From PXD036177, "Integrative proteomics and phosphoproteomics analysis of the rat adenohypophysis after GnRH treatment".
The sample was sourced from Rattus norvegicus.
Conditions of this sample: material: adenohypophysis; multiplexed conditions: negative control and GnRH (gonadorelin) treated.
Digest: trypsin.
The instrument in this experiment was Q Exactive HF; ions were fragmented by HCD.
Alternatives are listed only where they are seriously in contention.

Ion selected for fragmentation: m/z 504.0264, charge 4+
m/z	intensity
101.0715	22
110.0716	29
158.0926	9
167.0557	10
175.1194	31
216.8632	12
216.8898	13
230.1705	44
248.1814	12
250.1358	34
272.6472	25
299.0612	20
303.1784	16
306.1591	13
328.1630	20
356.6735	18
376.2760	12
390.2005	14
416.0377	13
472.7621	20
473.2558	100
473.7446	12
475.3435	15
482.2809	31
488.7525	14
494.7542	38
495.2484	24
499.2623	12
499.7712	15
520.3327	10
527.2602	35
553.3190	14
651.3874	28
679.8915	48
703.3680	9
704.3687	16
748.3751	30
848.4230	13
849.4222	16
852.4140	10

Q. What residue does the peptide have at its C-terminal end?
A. Arginine, symbol R.

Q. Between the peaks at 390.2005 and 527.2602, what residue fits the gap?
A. The residue matching the gap of 137.0597 is histidine (H), residue mass 137.0589.

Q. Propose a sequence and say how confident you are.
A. [TMT6plex]-C[Carbamidomethyl]HQGPVK[TMT6plex]PYQQGR (99%)

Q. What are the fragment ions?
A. 175.1194 [y1 +R]; 748.3751 [y6]; 553.3190 [y7^2+ +K[TMT6plex]]; 679.8915 [y10^2+ +GPV]; 390.2005 [b1 +[TMT6plex]-C[Carbamidomethyl]]; 527.2602 [b2 +H]; 328.1630 [b3^2+ +Q]; 356.6735 [b4^2+ +G]; 158.0926 [y1-17]; 499.2623 [a2]; 499.7712 [precursor-17^4+]; 101.0715 [immonium Q]; 110.0716 [immonium H]; 230.1705 [cleaved tag]

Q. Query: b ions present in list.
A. b1, b2, b3 and b4.

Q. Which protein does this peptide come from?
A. Nuclear pore complex protein Nup153 (Nup153, P49791), residues 22 to 34.

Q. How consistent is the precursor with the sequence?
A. The m/z calculates to 504.0268, so the error is -0.7 ppm.

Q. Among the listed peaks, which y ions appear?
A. y1, y6, y7 and y10.